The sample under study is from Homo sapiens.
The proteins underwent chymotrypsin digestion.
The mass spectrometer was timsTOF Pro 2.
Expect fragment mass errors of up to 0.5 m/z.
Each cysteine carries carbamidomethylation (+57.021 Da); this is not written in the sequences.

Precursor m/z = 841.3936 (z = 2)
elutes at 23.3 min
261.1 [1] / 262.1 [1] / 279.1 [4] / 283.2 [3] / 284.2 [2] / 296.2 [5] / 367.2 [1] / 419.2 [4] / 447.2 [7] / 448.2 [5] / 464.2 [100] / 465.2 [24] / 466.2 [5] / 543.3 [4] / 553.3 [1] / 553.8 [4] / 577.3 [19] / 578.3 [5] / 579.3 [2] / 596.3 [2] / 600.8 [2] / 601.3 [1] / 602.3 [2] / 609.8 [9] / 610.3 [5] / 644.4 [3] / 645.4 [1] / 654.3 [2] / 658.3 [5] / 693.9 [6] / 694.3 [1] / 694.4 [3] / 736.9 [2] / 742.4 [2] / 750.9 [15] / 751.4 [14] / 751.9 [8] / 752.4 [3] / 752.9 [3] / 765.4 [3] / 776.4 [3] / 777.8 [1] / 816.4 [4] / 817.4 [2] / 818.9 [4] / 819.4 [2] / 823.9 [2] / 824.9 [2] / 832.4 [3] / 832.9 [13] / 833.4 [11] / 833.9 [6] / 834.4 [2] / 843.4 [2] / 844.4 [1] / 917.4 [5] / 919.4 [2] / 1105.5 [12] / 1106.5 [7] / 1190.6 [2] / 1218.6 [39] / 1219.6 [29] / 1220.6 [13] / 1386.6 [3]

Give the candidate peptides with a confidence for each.
1. GTVERTGDTGMLPANY, probability 0.99

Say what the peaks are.
279.1 [y(2)-NH3], 296.2 [y(2)], 367.2 [y(3)], 447.2 [y(4)-NH3], 464.2 [y(4)], 465.2 [y(4) isotope], 543.3 [b(5)], 577.3 [y(5)], 578.3 [y(5) isotope], 609.8 [b(12)++], 644.4 [b(6)], 658.3 [b(13)++], 693.9 [b(14)++], 750.9 [b(15)++], 765.4 [y(7)], 816.4 [b(8)], 817.4 [b(8) isotope], 832.4 [prec-H2O++], 917.4 [b(9)], 1105.5 [b(11)], 1106.5 [b(11) isotope], 1190.6 [a(12)], 1218.6 [b(12)], 1219.6 [b(12) isotope], 1386.6 [b(14)]

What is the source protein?
LIM and SH3 domain protein 1 (LASP1, Q14847), residues 242 to 257.

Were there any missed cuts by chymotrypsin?
Count: 0.

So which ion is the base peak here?
The ion y(4) accounts for m/z 464.2: the last 4 residues (PANY), charge 1+.